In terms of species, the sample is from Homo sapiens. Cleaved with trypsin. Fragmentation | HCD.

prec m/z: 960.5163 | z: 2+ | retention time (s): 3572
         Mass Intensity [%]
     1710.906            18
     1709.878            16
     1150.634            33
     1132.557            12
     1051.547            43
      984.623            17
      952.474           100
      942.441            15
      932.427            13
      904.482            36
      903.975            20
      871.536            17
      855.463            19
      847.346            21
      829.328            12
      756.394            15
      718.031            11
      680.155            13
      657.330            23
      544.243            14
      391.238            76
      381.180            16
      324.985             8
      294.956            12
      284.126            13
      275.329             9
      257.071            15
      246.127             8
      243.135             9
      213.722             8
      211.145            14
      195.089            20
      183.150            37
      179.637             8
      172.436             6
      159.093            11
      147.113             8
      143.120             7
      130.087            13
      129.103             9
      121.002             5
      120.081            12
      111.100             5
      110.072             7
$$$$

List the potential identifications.
LPPGEYLVVPSTFEPFK
Conf.: 99%

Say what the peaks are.
immonium F 120.081, y1-H2O 129.103, y1-NH3 130.087, y1 147.113, a2 183.150, b2 211.145, int. PGE 284.126, int. PPGE 381.180, y3 391.238, int. PPGEY 544.243, b6 657.330, y16^2 903.975, y16^2 13C 904.482, y8 952.474, y9 1051.547, y10 1150.634, y15 1709.878

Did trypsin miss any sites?
There are none.

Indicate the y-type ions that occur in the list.
y1, y3, y8, y9, y10, y15 and y16.

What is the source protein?
Calpain-8 (CAPN8, A6NHC0), residues 479 to 495.

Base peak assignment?
Assignment for m/z 952.474: y8, i.e. the last 8 residues (PSTFEPFK), charge 1+.